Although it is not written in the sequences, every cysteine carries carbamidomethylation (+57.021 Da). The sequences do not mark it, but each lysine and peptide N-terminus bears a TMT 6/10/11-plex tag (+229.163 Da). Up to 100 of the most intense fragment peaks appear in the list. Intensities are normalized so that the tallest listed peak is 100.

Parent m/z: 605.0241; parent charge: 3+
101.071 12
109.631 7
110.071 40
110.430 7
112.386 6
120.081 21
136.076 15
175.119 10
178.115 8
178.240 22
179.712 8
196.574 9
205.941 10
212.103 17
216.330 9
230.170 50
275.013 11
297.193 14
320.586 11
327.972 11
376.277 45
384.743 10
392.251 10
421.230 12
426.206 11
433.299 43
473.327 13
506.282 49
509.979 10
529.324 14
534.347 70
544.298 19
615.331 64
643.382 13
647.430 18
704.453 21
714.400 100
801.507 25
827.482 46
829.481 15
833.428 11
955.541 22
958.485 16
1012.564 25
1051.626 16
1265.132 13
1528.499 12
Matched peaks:
- Q immonium, 101.071
- int. GPG, 212.103
- cleaved tag, 230.170
- y1, 376.277
- y6-H2O++, 392.251
- y2, 433.299
- y3, 534.347
- b3, 544.298
- b4, 615.331
- y4, 647.430
- y5, 704.453
- b5, 714.400
- y6, 801.507
- b6, 827.482
- b7, 955.541
- b8, 1012.564
Candidate: NAEAVLQGPGLTGK
Confidence: 99%
Modified residues: only the fixed ones; Molecular formula: C74[13C]8H139N19[15N]2O24; Calculated monoisotopic mass: 1812.0511 Da; Precursor error: -0.3 ppm; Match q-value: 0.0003; Protein match: FLII actin remodeling protein (FLII, A0ABI8AFV7); Position in protein: 824-837; Organism: Felis catus; Order taken from the database: N1-E3

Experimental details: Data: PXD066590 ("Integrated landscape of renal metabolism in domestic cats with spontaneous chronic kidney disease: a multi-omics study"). The sample originates from Felis catus. Digested with trypsin. The instrument was Orbitrap Fusion Lumos.